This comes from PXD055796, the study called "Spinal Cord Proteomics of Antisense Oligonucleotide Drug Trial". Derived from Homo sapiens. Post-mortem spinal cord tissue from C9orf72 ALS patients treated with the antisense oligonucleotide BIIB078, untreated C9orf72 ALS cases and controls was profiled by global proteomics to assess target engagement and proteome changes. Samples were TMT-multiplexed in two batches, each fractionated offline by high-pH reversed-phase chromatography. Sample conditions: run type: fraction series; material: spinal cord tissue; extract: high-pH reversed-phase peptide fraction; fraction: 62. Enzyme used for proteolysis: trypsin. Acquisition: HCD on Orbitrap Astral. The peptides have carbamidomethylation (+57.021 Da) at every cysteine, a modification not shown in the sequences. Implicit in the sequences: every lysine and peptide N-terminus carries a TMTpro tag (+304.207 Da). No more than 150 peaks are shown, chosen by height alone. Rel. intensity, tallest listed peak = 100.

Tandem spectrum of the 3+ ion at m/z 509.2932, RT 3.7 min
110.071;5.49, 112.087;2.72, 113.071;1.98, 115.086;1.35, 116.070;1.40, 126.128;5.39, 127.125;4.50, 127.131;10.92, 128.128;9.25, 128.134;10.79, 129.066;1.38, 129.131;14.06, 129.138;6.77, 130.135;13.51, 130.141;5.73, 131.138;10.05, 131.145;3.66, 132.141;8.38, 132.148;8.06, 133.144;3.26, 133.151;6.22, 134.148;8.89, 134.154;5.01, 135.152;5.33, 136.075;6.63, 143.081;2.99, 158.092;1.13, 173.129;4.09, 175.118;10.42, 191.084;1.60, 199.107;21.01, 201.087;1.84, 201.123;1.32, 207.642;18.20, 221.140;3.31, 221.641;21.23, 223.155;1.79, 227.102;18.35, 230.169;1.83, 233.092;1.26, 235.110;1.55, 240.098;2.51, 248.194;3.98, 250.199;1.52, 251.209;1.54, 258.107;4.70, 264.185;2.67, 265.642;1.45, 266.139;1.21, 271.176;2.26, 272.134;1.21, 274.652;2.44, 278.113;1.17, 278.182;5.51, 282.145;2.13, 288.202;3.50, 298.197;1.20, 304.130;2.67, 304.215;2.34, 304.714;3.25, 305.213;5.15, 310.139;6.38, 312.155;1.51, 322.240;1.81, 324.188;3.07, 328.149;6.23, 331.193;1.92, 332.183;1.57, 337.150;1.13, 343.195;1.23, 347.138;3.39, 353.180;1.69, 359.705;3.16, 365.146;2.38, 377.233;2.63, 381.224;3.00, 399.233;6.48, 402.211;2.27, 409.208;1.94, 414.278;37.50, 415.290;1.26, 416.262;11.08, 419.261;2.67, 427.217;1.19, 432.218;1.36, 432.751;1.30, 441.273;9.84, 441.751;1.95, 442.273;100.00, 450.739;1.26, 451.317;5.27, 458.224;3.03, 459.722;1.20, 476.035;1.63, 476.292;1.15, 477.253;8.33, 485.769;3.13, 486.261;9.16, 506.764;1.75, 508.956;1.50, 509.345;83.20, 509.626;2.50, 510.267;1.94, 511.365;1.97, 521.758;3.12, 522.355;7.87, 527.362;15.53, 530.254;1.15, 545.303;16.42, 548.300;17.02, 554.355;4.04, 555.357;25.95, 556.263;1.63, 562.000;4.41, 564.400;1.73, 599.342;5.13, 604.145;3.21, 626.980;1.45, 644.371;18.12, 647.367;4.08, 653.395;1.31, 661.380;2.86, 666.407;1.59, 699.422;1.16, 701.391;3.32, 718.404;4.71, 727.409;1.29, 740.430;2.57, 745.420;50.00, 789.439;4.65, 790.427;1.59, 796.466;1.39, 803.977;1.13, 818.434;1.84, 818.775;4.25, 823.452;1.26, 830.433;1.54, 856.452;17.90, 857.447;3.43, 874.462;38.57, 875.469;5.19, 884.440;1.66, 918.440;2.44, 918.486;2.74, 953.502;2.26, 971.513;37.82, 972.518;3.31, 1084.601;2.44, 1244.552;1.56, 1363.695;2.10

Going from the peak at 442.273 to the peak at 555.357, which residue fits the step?
The difference is 113.084, which corresponds to leucine or isoleucine (L/I), residue mass 113.084.

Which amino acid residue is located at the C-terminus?
That is arginine (R).

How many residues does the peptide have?
Its length is 10 residues.

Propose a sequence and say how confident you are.
1. HLPETVEQLR 99%

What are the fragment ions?
b1	442.273
y6	745.420
y7	874.462
y8	971.513
a1	414.278
b2	555.357
b1^2+	221.641
int. PE-CO	199.107
int. PE	227.102
y5	644.371
y7-H2O	856.452
y4	545.303
a2	527.362
reporter	129.131
reporter	130.135
y3	416.262
reporter	127.131
reporter	128.134
y1	175.118
reporter	131.138
reporter	128.128
y8^2+	486.261
reporter	134.148
reporter	132.141
y8-H2O^2+	477.253
reporter	132.148
reporter	129.138
y3-NH3	399.233
int. PET-H2O	310.139
int. PET	328.149
reporter	133.151
reporter	130.141
b2^2+	278.182
imm H	110.071
reporter	126.128
reporter	135.152
y7 isotope	875.469
tag ion	305.213
reporter	134.154
int. EQ	258.107
reporter	127.125
int. TV-CO	173.129
reporter	131.145
y2	288.202
y7-H2O isotope	857.447
y8 isotope	972.518
reporter	133.144
int. TVEQ	458.224
imm R-NH3	112.087
int. EQ-H2O	240.098
y9	1084.601
y2-NH3	271.176
y8-H2O	953.502
b5^2+	441.751
int. PETVE	556.263
int. TV	201.123
b5-H2O^2+	432.751
y6-H2O	727.409
int. PETV	427.217
y1-NH3	158.092